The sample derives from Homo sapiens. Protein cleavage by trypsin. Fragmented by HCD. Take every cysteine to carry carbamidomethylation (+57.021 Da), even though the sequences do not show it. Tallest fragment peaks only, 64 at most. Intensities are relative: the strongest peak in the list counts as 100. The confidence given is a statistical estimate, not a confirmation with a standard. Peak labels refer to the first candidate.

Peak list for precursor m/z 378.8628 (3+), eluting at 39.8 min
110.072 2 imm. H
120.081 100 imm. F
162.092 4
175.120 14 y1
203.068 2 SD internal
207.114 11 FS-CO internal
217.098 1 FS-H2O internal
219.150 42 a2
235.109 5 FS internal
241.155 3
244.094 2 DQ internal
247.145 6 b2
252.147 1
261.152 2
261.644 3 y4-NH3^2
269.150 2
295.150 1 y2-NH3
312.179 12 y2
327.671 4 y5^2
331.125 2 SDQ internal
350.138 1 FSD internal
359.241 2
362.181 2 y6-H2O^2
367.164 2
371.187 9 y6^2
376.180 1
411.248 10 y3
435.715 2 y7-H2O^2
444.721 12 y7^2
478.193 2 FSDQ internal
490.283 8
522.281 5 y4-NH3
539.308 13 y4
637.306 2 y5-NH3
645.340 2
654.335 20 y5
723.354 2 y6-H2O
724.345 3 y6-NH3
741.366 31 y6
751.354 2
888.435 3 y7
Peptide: FVFSDQVHR - 99%
Elemental formula: C52H75N15O14; Calculated monoisotopic mass: 1133.5618 Da; Explained intensity: 92%; Cleavages seen: 7 of 8; Protein: 1-aminocyclopropane-1-carboxylate synthase-like protein 1 (ACCS, Q96QU6); Observed mass: 1133.567 Da; Residues the ladder does not order: F1-V2